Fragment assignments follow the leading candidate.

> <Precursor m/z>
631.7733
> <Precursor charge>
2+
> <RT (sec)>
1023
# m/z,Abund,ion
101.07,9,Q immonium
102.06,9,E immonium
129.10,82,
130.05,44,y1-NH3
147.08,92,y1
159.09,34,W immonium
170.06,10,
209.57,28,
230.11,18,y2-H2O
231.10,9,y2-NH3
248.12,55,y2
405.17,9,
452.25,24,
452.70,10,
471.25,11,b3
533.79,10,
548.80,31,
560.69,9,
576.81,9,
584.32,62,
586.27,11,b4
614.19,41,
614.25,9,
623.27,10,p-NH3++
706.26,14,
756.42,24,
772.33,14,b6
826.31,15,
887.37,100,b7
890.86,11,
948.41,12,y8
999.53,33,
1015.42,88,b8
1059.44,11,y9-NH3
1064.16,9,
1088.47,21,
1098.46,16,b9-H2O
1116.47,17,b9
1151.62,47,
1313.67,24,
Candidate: WQRDGEDQTQ 0.99
PTMs: none | Molecular formula: C51H75N17O21 | Monoisotopic mass: 1261.5323 Da | Cleavages seen: 7 of 9 | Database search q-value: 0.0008 | Neutral mass: 1261.532 Da | Residues whose order the peaks leave open: W1-Q2, G5-E6

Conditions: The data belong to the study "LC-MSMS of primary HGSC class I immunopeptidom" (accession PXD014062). Source organism: Homo sapiens. Experimental condition: material: ovarian tumor tissue; clinical group: high-grade serous ovarian carcinoma; extract: MHC class I immunoprecipitated peptides (W6/32). Take into account that no protease digestion was applied to these peptides. Data were collected on Q Exactive HF.